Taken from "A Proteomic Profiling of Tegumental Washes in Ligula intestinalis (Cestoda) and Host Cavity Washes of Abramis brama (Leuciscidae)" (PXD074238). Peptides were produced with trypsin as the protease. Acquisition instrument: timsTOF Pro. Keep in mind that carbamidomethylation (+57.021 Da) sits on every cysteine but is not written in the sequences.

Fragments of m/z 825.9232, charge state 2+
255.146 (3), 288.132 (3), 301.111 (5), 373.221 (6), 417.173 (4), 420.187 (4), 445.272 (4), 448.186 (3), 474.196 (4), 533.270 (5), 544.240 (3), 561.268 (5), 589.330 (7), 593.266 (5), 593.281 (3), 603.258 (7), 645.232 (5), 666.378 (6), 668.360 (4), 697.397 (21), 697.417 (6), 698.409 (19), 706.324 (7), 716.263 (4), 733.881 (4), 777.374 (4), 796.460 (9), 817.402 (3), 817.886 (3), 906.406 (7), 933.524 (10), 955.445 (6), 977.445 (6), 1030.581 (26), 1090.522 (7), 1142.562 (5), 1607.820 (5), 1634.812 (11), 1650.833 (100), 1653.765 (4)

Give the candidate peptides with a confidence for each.
WEGTFPHVPNITPR - almost certain, 99%

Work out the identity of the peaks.
255.146: y2-17
288.132: a2
373.221: y3
474.196: b4
589.330: y10^2+
603.258: b5-18
668.360: y12^2+
697.397: y6
796.460: y7
817.402: precursor-17^2+
933.524: y8
1030.581: y9
1650.833: precursor

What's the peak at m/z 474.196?
The ion b4 accounts for m/z 474.196: the first 4 residues (WEGT), charge 1+.